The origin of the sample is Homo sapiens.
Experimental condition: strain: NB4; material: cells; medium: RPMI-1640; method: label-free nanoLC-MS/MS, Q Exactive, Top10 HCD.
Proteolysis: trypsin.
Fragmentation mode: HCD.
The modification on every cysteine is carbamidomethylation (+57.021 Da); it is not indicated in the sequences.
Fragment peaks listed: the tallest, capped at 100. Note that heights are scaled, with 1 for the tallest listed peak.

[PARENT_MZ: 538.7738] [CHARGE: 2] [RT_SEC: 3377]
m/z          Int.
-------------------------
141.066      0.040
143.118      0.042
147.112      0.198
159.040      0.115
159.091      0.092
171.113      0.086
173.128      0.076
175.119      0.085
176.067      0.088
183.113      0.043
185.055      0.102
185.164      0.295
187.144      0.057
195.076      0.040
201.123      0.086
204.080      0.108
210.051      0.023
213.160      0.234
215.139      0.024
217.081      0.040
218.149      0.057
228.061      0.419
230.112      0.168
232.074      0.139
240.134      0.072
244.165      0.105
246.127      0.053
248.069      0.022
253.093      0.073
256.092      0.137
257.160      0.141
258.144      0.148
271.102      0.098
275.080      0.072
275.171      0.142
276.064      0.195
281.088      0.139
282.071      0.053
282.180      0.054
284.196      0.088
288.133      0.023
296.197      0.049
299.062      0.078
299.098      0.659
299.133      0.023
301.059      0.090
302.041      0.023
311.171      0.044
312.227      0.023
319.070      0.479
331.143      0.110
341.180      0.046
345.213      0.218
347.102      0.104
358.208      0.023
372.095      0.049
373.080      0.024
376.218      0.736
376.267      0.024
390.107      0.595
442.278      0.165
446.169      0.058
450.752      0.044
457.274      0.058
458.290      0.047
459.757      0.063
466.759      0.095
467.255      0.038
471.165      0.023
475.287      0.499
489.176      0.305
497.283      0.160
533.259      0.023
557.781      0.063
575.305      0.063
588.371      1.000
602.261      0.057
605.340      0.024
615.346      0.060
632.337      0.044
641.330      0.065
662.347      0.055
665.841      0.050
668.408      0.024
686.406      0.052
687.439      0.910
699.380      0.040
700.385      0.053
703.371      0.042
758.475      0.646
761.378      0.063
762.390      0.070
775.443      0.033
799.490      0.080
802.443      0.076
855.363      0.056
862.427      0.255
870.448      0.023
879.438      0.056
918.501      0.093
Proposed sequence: (+43.01)-DCAVIVTQK
Estimated confidence: 0.99
Molecular formula: C44H77N13O16S
Matched intensity: 60%
Bond coverage: 8 of 8
Organism: Homo sapiens
Peak identities: y5 (588.37); y6 (687.44); y3 (376.22); y7 (758.48); b3 (390.11); y4 (475.29); b2 (319.07); b4 (489.18); internal VI-CO (185.16); internal VI (213.16); y1 (147.11); internal TQ (230.11); y2-NH3 (258.14); y2 (275.17); y2-H2O (257.16); internal CA (232.07); b1 (159.04); internal CAV (331.14); internal CA-CO (204.08); y8 (918.50); b2-H2O (301.06); internal AVI (284.20); internal VT (201.12); internal AV (171.11); internal VT-CO (173.13); y8++ (459.76); y4-H2O (457.27); b5 (602.26); b3-H2O (372.10); y8-H2O++ (450.75); internal VT-H2O (183.11); internal AV-CO (143.12); internal VIV (312.23); b4-H2O (471.17); y3-H2O (358.21)